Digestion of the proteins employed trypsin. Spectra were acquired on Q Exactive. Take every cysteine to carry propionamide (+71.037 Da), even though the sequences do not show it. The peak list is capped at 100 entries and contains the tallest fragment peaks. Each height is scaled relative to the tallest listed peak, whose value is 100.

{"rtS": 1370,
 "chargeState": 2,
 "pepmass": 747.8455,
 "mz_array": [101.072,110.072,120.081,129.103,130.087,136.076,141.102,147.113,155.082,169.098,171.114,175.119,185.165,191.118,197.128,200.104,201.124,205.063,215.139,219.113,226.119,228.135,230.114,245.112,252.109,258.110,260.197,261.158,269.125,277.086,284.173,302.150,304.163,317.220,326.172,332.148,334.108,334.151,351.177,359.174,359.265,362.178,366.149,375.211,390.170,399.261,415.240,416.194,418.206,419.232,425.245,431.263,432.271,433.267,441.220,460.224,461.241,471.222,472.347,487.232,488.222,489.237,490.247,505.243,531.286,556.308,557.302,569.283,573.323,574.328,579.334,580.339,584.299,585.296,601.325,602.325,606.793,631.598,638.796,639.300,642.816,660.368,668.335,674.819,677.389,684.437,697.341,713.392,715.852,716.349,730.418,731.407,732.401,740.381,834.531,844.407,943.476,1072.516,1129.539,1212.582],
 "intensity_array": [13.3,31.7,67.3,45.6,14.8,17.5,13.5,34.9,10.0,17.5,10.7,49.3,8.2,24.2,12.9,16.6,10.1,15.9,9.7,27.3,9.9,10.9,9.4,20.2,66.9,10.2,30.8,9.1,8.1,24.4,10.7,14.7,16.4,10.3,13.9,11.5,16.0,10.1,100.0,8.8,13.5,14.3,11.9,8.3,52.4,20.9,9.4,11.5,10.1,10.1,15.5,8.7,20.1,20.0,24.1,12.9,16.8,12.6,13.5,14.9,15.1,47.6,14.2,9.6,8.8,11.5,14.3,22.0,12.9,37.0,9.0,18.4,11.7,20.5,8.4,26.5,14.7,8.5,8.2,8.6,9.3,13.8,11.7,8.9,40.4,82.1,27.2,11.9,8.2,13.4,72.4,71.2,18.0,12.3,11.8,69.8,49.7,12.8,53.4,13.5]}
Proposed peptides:
  FAM[+15.9949]GEVFQQHER (confident, 99%)
Elemental formula: C65H95N19O20S
Calculated mass: 1493.6721 Da
Error: +2.9 ppm
Matched intensity: 28%
Residues the ladder does not order: F1-A2
Assignments: 844.407 -> y6 | 120.081 -> imm F | 1129.539 -> y9 | 943.476 -> y7 | 175.119 -> y1 | 110.072 -> imm H | 219.113 -> b2 | 697.341 -> y5 | 191.118 -> a2 | 441.220 -> y3 | 569.283 -> y4 | 304.163 -> y2 | 334.108 -> M[+15.9949]GE internal | 302.150 -> b3-CH4SO | 606.793 -> y10-CH4SO++ | 1212.582 -> y10-CH4SO | 101.072 -> imm Q | 1072.516 -> y8 | 366.149 -> b3 | 359.174 -> b4-CH4SO | 639.300 -> y10++ iso1 | 638.796 -> y10++